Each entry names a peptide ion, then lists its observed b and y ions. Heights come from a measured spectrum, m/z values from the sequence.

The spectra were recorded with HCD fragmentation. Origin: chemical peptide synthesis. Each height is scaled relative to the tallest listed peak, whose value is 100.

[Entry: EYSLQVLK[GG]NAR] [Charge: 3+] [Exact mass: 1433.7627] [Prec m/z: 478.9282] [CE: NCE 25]
Peak m/z	Rel. Int.	annotation
175.119	9.0	y1
246.156	10.0	y2
293.113	6.0	b2
301.672	63.0	y4^2
358.214	100.0	y5^2
360.199	64.0	y3
380.145	3.0	b3
407.748	63.0	y6^2
471.778	49.0	y7^2
528.320	32.0	y8^2
571.836	69.0	y9^2
602.337	60.0	y4
621.288	4.0	b5
653.367	6.0	y10^2
715.421	46.0	y5
720.356	5.0	b6
814.489	39.0	y6
942.548	14.0	y7

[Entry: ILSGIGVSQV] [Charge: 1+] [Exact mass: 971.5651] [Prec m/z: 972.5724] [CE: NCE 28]
Peak m/z	Rel. Int.	annotation
227.175	15.0	b2
246.145	24.0	y2
314.207	9.0	b3
333.177	70.0	y3
371.229	91.0	b4
432.245	11.0	y4
484.313	48.0	b5
489.267	46.0	y5
541.334	63.0	b6
602.351	23.0	y6
640.403	100.0	b7
659.372	33.0	y7
727.435	25.0	b8
746.404	47.0	y8
855.493	24.0	b9
859.488	8.0	y9

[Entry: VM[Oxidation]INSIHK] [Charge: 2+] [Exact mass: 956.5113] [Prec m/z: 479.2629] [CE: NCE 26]
Peak m/z	Rel. Int.	annotation
147.113	14.3	y1
247.111	53.6	b2
284.172	17.9	y2
360.195	7.1	b3
429.729	46.4	y7^2
484.288	10.7	y4
598.331	32.2	y5
711.415	100.0	y6
811.413	7.1	b7
858.450	17.9	y7

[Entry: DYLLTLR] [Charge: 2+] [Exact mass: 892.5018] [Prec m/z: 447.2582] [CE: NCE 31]
Peak m/z	Rel. Int.	annotation
175.119	16.0	y1
279.098	41.0	b2
288.203	4.0	y2
389.251	39.0	y3
392.182	5.0	b3
502.335	86.0	y4
615.419	100.0	y5

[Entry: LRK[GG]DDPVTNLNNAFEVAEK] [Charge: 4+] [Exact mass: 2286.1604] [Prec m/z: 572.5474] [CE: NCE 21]
Peak m/z	Rel. Int.	annotation
147.113	3.0	y1
223.634	1.0	y4^2
276.155	1.0	y2
347.193	7.0	y3
361.690	12.0	y6^2
371.696	11.0	b5^2
397.208	3.0	y7^2
420.222	2.0	b6^2
422.898	2.0	b10^3
446.261	15.0	y4
454.230	4.0	y8^2
460.913	3.0	b11^3
469.756	15.0	b7^2
498.927	30.0	b12^3
511.251	2.0	y9^2
520.280	5.0	b8^2
522.606	20.0	b13^3
571.629	2.0	b14^3
575.304	42.0	y5
577.302	29.0	b9^2
627.357	2.0	b4
633.844	26.0	b10^2
671.345	2.0	b17^3
690.865	34.0	b11^2
722.372	100.0	y6
725.366	3.0	y18^3
742.384	13.0	b5
747.887	62.0	b12^2
773.399	7.0	y14^2
783.405	30.0	b13^2
793.409	16.0	y7
856.939	2.0	b14^2
907.452	12.0	y8
921.461	3.0	b15^2
938.505	3.0	b7
1021.495	2.0	y9

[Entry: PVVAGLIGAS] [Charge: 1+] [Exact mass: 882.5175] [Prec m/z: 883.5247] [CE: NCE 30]
Peak m/z	Rel. Int.	annotation
197.128	34.0	b2
296.197	52.0	b3
367.234	24.0	b4
424.255	52.0	b5
537.340	100.0	b6
650.424	21.0	b7
707.445	14.0	b8
778.482	6.0	b9

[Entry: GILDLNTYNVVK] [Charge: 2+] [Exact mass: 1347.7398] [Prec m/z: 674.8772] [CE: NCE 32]
Peak m/z	Rel. Int.	annotation
147.113	24.0	y1
171.113	79.0	b2
246.181	25.0	y2
284.197	24.0	b3
345.250	12.0	y3
399.224	32.0	b4
459.293	27.0	y4
475.769	2.0	y8^2
512.308	6.0	b5
589.824	2.0	y10^2
622.356	27.0	y5
626.351	1.0	b6
723.404	43.0	y6
837.446	90.0	y7
950.531	54.0	y8
1065.557	100.0	y9
1103.573	2.0	b10
1178.642	43.0	y10

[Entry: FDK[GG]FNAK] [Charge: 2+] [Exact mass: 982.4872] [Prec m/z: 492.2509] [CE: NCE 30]
Peak m/z	Rel. Int.	annotation
147.113	33.0	y1
218.150	24.0	y2
263.103	35.0	b2
332.193	32.0	y3
361.203	13.0	y5^2
418.717	14.0	y6^2
479.261	70.0	y4
505.241	24.0	b3
652.309	9.0	b4
721.399	78.0	y5
766.352	3.0	b5
836.426	100.0	y6

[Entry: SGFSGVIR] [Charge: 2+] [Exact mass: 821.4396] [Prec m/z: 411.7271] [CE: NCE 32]
Peak m/z	Rel. Int.	annotation
145.061	10.0	b2
175.119	15.0	y1
288.203	6.0	y2
292.129	7.0	b3
387.271	4.0	y3
444.293	37.0	y4
531.325	100.0	y5
678.393	20.0	y6
735.415	13.0	y7

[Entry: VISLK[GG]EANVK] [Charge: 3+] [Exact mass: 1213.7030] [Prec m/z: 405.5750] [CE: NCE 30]
Peak m/z	Rel. Int.	annotation
147.113	82.0	y1
213.160	50.0	b2
246.181	26.0	y2
300.192	10.0	b3
360.224	26.0	y3
401.725	32.0	y6^2
431.261	52.0	y4
458.267	31.0	y7^2
485.272	8.0	b8^2
501.783	32.0	y8^2
560.304	100.0	y5
802.442	98.0	y6
915.526	10.0	y7
1002.558	14.0	y8